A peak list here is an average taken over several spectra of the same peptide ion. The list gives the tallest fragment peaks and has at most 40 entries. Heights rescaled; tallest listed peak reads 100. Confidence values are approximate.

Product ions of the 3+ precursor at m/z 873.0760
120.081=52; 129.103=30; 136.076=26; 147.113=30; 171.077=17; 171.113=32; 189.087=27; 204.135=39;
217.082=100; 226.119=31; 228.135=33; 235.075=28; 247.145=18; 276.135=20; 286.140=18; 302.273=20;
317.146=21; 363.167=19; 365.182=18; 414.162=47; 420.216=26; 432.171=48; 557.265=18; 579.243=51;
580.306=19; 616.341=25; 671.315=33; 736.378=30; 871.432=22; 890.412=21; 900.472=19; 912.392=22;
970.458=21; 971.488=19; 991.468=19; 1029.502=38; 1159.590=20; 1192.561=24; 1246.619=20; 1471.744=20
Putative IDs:
1. M[Oxidation]SAGAASAWHDVALELTNC[Carbamidomethyl]PVGTSR [tentative]
Matched peaks:
420.216: y4
616.341: y6
890.412: y8
991.468: y9
235.075: b2
171.077: b2-CH4SO

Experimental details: The sample under study is from Escherichia coli. Precursor fragmentation: HCD.